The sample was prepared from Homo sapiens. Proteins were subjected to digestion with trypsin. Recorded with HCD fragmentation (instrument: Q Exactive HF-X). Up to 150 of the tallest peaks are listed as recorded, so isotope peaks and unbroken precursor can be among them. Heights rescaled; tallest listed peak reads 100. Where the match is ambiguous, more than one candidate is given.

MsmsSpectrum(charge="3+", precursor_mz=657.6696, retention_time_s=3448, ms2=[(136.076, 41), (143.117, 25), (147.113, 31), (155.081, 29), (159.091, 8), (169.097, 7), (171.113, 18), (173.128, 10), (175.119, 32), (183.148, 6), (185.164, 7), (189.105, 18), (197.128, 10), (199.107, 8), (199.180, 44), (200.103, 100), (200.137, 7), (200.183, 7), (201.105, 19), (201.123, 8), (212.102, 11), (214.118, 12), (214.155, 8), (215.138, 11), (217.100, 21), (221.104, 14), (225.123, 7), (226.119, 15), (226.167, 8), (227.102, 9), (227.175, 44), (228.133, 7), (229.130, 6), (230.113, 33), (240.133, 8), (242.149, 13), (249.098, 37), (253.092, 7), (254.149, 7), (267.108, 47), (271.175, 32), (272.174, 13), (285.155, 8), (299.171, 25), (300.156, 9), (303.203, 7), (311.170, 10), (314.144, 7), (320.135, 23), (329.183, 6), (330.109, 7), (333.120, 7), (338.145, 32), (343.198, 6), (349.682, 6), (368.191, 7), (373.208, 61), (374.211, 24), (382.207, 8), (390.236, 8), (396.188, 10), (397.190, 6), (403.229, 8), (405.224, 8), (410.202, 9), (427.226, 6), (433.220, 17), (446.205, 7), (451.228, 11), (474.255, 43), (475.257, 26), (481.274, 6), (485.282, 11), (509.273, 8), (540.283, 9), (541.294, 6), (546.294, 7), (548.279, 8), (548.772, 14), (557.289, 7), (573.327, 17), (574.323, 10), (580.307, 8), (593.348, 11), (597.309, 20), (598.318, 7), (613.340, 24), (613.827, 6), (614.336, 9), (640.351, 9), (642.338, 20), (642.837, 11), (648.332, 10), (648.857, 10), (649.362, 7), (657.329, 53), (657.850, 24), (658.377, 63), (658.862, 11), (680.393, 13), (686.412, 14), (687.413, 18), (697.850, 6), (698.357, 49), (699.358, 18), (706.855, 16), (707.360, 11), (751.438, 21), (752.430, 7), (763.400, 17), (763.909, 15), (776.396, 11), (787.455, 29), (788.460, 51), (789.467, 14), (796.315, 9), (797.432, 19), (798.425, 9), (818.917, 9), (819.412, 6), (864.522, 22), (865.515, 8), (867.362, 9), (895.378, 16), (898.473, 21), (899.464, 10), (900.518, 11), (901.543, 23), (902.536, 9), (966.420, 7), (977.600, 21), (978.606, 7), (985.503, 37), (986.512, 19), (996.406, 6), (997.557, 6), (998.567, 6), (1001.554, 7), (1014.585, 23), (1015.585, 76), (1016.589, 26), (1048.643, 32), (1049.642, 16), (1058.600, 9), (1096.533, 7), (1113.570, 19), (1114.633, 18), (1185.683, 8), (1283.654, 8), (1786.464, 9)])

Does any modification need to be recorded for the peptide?
Negative.

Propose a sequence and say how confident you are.
LCTQLEGLQSTVTGHVER
P(correct): 99%
Other candidates: none found

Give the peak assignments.
y1 at 175.119; a2 at 189.105; b2 at 217.100; y6++ at 349.682; y3 at 403.229; b4 at 446.205; y4 at 540.283; y10-H2O++ at 548.279; y10-NH3++ at 548.772; y10++ at 557.289; y5 at 597.309; y11++ at 613.827; y12++ at 642.338; y12++ iso1 at 642.837; y13-H2O++ at 697.850; y6 at 698.357; y6 iso1 at 699.358; y13++ at 706.855; y13++ iso1 at 707.360; y14++ at 763.400; y7 at 797.432; y15-NH3++ at 818.917; y15-NH3++ iso1 at 819.412; y8 at 898.473; y9 at 985.503; y9 iso1 at 986.512; y10-NH3 at 1096.533; y10 at 1113.570
Probable second peptide in the scan: EHALLAYTLGVK, 2+, precursor 657.87. Ions: y1 at 147.113; b2 at 267.108; y3 at 303.203; b3 at 338.145; b4 at 451.228; y6 at 680.393; y7 at 751.438; y8 at 864.522; b8 at 899.464; y9 at 977.600; y10 at 1048.643